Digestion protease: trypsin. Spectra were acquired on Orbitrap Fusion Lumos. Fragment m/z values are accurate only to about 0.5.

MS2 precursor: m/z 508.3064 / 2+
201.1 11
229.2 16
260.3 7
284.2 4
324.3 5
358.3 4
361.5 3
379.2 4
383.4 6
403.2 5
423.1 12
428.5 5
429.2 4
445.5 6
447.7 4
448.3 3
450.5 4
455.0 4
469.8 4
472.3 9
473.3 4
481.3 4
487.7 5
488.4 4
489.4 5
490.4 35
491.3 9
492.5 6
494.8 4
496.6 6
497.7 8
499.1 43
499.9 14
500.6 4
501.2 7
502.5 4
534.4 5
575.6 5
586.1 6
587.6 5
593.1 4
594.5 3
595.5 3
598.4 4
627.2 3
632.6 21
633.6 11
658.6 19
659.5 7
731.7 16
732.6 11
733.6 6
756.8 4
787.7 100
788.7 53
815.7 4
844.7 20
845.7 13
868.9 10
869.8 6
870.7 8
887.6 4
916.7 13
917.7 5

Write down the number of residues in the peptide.
Its length is 9 residues.

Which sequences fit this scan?
VEESVLVLK (confidence 0.98)

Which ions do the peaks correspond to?
mz,ion
201.1,a2
229.2,b2
260.3,y2
358.3,b3
445.5,b4
472.3,y4
473.3,y4 isotope
499.1,prec-H2O 2+
658.6,y6
659.5,y6 isotope
787.7,y7
788.7,y7 isotope
916.7,y8
917.7,y8 isotope

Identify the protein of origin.
Uncharacterized protein (SELMODRAFT_412757, D8RLD5), residues 156 to 164; it is shared, with other genes numbering 4.

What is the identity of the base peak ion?
Assignment for m/z 787.7: y7, i.e. the last 7 residues (ESVLVLK), charge 1+.

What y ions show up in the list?
y2, y4, y6, y7 and y8.